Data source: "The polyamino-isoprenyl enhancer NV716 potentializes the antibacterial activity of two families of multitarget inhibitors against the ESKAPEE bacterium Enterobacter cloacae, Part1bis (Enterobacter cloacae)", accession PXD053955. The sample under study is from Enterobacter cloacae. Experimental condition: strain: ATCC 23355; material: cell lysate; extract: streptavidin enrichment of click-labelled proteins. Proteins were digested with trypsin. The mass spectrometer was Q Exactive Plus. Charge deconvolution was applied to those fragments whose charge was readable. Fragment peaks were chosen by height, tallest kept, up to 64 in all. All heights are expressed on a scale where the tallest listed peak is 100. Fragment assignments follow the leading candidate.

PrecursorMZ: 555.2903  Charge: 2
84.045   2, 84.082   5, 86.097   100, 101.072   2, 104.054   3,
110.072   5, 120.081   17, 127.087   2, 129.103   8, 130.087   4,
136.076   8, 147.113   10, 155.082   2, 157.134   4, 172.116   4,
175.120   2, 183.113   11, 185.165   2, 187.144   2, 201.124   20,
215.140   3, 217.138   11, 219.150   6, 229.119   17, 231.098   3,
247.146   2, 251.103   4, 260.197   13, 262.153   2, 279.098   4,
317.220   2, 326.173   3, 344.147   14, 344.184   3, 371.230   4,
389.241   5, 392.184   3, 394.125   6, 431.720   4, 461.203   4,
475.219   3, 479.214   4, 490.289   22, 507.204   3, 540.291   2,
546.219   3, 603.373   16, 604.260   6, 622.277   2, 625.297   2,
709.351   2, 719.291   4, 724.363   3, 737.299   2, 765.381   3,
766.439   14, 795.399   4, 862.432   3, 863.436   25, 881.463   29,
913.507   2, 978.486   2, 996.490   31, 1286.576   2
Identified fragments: 147.113 = y1 | 260.197 = y2 | 389.241 = y3 | 490.289 = y4 | 603.373 = y5 | 766.439 = y6 | 881.463 = y7 | 996.490 = y8 | 229.119 = b2 | 344.147 = b3 | 129.103 = y1-H2O | 130.087 = y1-NH3 | 371.230 = y3-H2O | 978.486 = y8-H2O | 201.124 = a2 | 187.144 = int. IT-CO | 215.140 = int. IT | 231.098 = int. TE | 251.103 = int. DY-CO | 279.098 = int. DY | 326.173 = int. ITE-H2O | 344.184 = int. ITE | 392.184 = int. DYI | 394.125 = int. DDY | 84.045 = E-H2O immonium | 84.082 = K-NH3 immonium | 86.097 = L/I immonium | 136.076 = Y immonium
Hits:
1. LDDYITELK (0.99)
Elemental formula: C50H80N10O18
Error: +0.8 ppm
Cleavages seen: 8 of 8
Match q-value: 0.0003
Precursor neutral mass: 1108.566 Da
Stretches of unproven order: none